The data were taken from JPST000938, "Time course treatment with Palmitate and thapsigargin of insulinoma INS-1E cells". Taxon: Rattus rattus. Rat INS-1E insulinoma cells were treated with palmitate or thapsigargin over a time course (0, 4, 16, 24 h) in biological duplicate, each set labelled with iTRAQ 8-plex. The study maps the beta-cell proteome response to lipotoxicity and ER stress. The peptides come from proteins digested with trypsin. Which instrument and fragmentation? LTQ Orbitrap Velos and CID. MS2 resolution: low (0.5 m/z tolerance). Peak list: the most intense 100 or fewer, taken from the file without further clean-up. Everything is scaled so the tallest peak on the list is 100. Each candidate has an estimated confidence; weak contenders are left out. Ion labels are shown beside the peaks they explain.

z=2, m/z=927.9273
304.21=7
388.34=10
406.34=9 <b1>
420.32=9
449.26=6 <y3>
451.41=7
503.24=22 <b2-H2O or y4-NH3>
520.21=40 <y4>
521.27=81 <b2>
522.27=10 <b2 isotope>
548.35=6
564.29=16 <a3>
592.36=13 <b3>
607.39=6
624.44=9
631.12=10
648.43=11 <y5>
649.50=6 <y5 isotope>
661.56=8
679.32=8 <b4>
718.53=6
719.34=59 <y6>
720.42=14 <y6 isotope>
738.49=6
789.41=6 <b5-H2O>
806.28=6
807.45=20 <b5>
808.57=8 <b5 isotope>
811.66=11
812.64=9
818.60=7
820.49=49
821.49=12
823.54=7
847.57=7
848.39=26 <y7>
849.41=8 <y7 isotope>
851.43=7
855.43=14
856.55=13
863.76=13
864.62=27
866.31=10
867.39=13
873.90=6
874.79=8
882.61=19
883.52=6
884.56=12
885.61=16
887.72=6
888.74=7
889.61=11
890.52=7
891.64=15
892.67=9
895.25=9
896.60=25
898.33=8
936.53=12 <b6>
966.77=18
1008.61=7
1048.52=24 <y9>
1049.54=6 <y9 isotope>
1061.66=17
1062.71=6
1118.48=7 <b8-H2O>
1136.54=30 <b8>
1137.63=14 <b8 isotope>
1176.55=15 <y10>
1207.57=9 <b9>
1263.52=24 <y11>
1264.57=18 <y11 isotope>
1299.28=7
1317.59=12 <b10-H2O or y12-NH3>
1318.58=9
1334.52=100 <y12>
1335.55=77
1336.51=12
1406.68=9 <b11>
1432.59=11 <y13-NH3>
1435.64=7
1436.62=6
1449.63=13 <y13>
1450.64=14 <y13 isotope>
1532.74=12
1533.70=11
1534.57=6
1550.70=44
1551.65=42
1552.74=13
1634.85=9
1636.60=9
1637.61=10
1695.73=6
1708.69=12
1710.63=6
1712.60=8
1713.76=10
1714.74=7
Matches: {"[+304.2054]-TDASQEAEAQANC[+57.0215]R": "confident"}
Modified residues: an iTRAQ 8-plex tag on the N-terminus and carbamidomethylation on C13
Molecular formula: C65[13C]7H119N24[15N]O30S
Bond coverage: 11 of 13
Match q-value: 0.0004